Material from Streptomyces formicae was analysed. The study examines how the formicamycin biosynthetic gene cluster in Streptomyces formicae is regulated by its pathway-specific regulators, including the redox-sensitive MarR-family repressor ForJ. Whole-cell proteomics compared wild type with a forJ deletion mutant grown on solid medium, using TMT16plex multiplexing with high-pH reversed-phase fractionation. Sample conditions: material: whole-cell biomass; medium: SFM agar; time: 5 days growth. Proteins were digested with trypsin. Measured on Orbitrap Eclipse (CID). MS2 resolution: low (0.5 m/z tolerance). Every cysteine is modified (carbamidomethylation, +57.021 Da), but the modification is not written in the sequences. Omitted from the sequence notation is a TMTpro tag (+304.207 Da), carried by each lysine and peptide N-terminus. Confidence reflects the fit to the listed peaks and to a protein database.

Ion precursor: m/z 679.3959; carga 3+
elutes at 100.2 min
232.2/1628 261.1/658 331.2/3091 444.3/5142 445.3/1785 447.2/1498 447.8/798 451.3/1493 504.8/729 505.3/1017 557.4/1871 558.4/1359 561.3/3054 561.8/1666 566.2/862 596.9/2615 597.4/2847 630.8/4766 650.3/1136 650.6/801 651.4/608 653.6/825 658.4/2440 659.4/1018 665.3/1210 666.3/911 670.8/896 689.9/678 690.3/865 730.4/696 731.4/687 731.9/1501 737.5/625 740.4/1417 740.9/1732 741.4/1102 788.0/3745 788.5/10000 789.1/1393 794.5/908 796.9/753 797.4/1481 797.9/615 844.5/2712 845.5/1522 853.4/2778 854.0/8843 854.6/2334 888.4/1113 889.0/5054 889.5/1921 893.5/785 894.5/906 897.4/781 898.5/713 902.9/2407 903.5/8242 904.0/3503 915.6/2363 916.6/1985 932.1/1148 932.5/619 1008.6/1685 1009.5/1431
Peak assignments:
232.2 y(2) +GR
331.2 y(3) +V
444.3 y(4) +I
557.4 y(5) +L
658.4 y(6) +T
844.5 y(8) +DA
915.6 y(9) +A
650.6 y(13) 2+
737.5 b(4)
794.5 b(5) +G
893.5 b(6) +V
1008.6 b(7) +D
504.8 b(7) 2+
561.3 b(8) 2+ +I
596.9 b(9) 2+ +A
690.3 b(11) 2+ +DA
740.4 b(12) 2+ +T
796.9 b(13) 2+ +L
854.0 b(14) 2+ +I
903.5 b(15) 2+ +V
897.4 y(9)-H2O
788.0 b(13)-H2O 2+
445.3 y(4) M+1
659.4 y(6) M+1
845.5 y(8) M+1
Leading candidate: VFVSGVDIADATLIVGR
Confidence: 99%
Modified residues: only the fixed ones
Theoretical neutral mass: 2035.1638 Da
Precursor mass error: +1.0 ppm
Share of listed intensity explained: 47%
Bonds covered: 11 of 16
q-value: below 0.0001
Protein match: Butyryl-CoA dehydrogenase (KY5_3581c, A0A291QA75)
Position in protein: 169-185
Measured neutral mass: 2035.166 Da
Order not fixed by the main ion series: V1-S4, D10-A11, G16-R17